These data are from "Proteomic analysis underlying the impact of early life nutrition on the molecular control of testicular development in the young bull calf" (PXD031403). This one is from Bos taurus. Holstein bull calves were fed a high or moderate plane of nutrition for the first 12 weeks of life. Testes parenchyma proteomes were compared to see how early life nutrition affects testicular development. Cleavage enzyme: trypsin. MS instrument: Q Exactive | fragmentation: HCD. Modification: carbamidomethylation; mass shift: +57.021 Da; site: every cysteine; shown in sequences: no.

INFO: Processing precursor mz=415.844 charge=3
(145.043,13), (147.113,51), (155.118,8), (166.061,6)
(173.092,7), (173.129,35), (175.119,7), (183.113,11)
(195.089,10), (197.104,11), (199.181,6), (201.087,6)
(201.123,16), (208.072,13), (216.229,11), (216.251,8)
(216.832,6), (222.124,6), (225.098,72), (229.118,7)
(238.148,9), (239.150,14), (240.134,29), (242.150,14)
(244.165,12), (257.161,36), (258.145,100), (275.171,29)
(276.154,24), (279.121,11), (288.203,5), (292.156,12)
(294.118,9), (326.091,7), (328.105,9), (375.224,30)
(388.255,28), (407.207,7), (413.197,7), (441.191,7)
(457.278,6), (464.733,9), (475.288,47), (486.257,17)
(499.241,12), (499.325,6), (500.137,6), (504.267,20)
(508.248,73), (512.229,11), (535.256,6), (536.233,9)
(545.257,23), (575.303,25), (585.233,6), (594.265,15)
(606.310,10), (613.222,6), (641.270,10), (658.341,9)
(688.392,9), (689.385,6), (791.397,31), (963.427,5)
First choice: GHCAPGMECVK, fairly high, 90%
Elemental formula: C49H80N16O16S3 | Calculated mass: 1244.5100 Da | Bond coverage: 3 of 10 | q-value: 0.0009 | Species: Bos taurus | Residues whose order the peaks leave open: G1-H2, C3-M7, E8-V10
Annotation:
y1 +K	147.113
y4 +ECV	535.256
b2 +GH	195.089